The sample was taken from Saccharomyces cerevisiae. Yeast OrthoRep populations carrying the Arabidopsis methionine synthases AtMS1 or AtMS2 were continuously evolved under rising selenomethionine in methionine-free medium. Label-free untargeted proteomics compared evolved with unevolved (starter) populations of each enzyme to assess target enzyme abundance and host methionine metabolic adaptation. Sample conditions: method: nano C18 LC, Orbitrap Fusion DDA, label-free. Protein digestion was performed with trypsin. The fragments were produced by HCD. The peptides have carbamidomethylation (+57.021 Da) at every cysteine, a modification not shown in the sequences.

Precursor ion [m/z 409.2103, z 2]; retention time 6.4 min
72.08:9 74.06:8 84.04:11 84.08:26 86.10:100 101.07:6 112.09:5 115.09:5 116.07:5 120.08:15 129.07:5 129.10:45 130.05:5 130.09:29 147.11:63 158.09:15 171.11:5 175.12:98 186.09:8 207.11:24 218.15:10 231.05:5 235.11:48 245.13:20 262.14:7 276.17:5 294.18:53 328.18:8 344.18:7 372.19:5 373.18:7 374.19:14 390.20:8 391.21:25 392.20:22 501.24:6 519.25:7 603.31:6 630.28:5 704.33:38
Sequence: IGQEQDK
ID confidence: 99%
Modifications: none
Elemental formula: C33H56N10O14
Mass error: +10.1 ppm
Source protein: Malate dehydrogenase, peroxisomal (MDH3, P32419)
Position in protein: 168-174
Order taken from the database: none
Peak identities: immonium E-H2O at 84.04 | immonium K-NH3 at 84.08 | immonium L/I at 86.10 | immonium Q at 101.07 | y1-H2O at 129.10 | y1-NH3 at 130.09 | y1 at 147.11 | b2 at 171.11 | y2 at 262.14 | y3-H2O at 372.19 | y3-NH3 at 373.18 | y3 at 390.20 | y4-H2O at 501.24 | y4 at 519.25 | y5-NH3 at 630.28 | y6 at 704.33